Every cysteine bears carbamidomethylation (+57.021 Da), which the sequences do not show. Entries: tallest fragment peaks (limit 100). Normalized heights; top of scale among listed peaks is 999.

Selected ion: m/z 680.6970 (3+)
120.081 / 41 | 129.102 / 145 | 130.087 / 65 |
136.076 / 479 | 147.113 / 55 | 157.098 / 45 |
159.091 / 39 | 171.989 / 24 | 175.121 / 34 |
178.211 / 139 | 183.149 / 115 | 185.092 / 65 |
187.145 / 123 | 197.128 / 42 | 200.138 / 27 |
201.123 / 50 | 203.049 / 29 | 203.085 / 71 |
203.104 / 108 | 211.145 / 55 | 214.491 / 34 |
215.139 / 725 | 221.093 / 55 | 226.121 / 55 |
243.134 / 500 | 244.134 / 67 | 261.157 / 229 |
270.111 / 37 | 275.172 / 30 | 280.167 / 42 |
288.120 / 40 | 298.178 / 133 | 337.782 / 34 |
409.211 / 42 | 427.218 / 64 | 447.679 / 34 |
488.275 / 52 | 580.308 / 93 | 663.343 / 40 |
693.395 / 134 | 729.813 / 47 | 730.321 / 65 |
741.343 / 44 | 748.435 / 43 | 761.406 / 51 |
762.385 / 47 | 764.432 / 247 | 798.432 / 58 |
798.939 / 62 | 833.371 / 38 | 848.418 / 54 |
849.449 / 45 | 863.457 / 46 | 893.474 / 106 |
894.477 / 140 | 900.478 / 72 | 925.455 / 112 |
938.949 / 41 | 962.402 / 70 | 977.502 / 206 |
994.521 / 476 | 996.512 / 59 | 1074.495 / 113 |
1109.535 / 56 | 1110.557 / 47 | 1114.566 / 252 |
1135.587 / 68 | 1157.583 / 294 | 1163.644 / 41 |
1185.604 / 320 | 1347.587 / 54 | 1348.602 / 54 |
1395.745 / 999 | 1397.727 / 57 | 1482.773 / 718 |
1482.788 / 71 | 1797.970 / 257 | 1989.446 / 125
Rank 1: LETTISPIAHNDIFNINK - 99%
Calculated monoisotopic mass: 2039.0688 Da
Bonds covered: 11 of 17
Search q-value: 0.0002
Observed mass: 2039.069 Da
Fragment matches: 120.081 = imm. F, 129.102 = y1-H2O, 130.087 = y1-NH3, 147.113 = y1, 157.098 = SP-CO internal, 183.149 = PI-CO internal, 185.092 = SP internal, 201.123 = IS internal, 203.104 = TT internal, 211.145 = PI internal, 215.139 = a2, 243.134 = b2, 244.134 = y2-NH3, 261.157 = y2, 280.167 = ISP-H2O internal, 298.178 = ISP internal, 427.218 = b4-H2O, 580.308 = b11-H2O++, 748.435 = y6, 798.432 = y14++, 798.939 = y14++ M+1, 863.457 = y7, 977.502 = y8, 1114.566 = y9, 1185.604 = y10, 1395.745 = y12, 1482.773 = y13, 1797.970 = y16

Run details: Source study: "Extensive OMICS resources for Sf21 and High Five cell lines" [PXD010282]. The study's record names Spodoptera frugiperda and Trichoplusia ni. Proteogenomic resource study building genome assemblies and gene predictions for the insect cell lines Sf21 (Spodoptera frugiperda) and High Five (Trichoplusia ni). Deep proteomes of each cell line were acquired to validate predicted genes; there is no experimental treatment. The sample: strain: High Five; material: cells; extract: tryptic peptides, high pH reversed-phase prefractionated; method: MaxQuant Andromeda peak list, HCD FTMS. Protein cleavage by trypsin. These are deconvoluted peaks, so an ion of higher charge, the precursor included, can appear at its 1+ m/z.